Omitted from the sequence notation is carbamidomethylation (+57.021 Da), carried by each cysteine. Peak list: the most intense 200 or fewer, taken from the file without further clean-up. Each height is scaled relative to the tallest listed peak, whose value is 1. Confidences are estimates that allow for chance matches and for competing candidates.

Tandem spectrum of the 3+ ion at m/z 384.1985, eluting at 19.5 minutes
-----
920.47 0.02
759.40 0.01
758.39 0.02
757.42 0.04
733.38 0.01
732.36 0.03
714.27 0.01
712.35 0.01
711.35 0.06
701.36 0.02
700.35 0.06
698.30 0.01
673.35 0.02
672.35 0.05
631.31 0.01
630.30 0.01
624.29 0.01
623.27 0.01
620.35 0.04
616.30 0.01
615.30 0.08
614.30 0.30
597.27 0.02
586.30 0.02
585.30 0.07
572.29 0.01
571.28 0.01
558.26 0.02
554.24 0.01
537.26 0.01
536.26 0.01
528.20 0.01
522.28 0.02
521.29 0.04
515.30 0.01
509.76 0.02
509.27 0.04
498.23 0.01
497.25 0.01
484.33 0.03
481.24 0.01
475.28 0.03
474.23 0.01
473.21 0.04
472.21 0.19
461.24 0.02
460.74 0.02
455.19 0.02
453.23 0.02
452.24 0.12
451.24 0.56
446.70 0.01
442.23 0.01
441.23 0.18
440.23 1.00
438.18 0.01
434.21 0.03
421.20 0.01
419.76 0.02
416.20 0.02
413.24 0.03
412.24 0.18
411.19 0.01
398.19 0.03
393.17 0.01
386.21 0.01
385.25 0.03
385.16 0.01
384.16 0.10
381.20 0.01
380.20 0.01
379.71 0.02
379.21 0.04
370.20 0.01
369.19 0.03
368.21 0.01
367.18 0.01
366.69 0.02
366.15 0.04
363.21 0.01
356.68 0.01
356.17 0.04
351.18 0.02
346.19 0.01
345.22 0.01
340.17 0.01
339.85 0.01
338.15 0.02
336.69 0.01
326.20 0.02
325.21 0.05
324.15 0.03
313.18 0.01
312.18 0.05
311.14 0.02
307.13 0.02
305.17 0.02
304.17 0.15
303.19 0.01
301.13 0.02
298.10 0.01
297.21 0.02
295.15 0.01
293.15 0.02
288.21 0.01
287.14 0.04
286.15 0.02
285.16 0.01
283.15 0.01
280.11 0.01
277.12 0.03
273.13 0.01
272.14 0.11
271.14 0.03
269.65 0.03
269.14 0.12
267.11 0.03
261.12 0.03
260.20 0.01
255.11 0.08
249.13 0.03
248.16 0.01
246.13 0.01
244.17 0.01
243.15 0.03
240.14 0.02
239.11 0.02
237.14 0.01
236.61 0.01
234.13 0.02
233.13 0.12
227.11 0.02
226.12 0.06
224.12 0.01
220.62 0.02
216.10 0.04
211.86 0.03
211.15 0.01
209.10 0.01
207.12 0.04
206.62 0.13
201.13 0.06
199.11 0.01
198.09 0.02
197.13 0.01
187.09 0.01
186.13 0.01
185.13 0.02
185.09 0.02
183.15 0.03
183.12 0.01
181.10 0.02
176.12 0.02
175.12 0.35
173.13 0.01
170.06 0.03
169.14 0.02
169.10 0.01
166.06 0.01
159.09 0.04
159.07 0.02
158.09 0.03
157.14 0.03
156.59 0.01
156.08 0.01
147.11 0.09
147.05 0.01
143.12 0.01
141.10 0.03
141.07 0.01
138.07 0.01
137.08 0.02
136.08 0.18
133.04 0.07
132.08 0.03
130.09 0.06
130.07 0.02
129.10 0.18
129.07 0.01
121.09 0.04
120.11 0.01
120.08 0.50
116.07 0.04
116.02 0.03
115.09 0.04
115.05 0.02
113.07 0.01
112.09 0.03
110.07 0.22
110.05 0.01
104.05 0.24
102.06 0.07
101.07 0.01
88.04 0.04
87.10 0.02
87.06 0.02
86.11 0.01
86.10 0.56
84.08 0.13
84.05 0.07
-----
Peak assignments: 175.12 y1 +R; 304.17 y2 +E; 451.24 y3 +F; 226.12 y3^2+; 614.30 y4 +Y; 711.35 y5 +P; 272.14 b2 +DR; 369.19 b3 +P; 440.23 b4 +A; 220.62 b4^2+; 269.14 b5^2+ +P; 700.35 b6 +Y; 158.09 y1-NH3; 286.15 y2-H2O; 287.14 y2-NH3; 434.21 y3-NH3; 597.27 y4-NH3; 509.27 y8-H2O^2+; 509.76 y8-NH3^2+; 255.11 b2-NH3; 351.18 b3-H2O; 88.04 a1; 412.24 a4; 672.35 a6; 141.10 internal PA-CO; 169.10 internal PA; 311.14 internal YF; 84.05 immonium E-H2O; 102.06 immonium E; 112.09 immonium R-NH3; 120.08 immonium F; 136.08 immonium Y; 121.09 immonium F isotope; 137.08 immonium Y isotope; 176.12 y1 isotope; 269.65 b5^2+ isotope; 305.17 y2 isotope; 441.23 b4 isotope; 452.24 y3 isotope; 615.30 y4 isotope; 673.35 a6 isotope; 701.36 b6 isotope; 712.35 y5 isotope
Peptide candidates:
1. DRPAPYFER (99%)
Mods: none
Elemental formula: C52H75N15O15
Explained intensity: 50%
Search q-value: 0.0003
Organism: Homo sapiens
Specificity: one end was not made by the enzyme
Order not shown by the fragments: D1-R2

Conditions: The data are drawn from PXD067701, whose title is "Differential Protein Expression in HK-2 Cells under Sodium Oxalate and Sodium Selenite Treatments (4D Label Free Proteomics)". organism=Homo sapiens. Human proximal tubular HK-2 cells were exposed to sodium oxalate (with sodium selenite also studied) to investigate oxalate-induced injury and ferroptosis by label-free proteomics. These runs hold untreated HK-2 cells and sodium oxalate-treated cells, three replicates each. Recorded for this sample: strain: HK-2; material: cells; treatment: sodium oxalate. Digestion was done with trypsin. Fragmentation: HCD; instrument: Q Exactive.